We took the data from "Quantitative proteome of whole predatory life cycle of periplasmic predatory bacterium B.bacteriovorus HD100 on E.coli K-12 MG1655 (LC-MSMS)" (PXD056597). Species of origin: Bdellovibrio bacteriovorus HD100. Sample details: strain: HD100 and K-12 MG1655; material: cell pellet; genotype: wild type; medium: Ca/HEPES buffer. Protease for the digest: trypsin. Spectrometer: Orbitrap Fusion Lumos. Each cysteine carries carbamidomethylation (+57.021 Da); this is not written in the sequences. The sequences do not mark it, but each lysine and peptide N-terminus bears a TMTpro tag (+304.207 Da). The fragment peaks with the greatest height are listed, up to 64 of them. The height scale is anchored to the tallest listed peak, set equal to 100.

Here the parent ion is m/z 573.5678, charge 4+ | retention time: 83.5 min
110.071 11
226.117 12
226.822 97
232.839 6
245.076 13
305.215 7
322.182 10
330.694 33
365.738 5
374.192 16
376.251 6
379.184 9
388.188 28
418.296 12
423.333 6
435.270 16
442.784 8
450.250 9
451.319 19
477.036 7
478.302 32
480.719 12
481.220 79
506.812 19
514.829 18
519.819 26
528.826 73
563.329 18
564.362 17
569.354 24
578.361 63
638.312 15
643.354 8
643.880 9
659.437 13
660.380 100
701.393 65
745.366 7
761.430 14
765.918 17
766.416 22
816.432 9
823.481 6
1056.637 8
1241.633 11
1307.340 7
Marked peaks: 226.117 int(PQ); 245.076 int(DE); 305.215 cleaved tag; 322.182 y2; 330.694 y5^2+; 435.270 y3; 442.784 b5^2+; 478.302 b6^2+; 519.819 b7-H2O^2+; 528.826 b7^2+; 563.329 y4; 569.354 b8-H2O^2+; 578.361 b8^2+; 643.354 y5-NH3; 643.880 b9^2+; 660.380 y5; 701.393 b10^2+; 761.430 y6; 765.918 b11^2+; 766.416 b11^2+ 13C; 816.432 b12^2+; 1056.637 b7
Top hit: RPVNIATVMDETPQLFR (confident)
Formula: C95[13C]7H168N26[15N]2O29S | Theoretical neutral mass: 2290.2428 Da | Precursor mass error: -0.3 ppm | Explained intensity: 58% | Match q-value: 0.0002 | Protein match: Putative sporulation protein R (Bd0231, Q6MR68)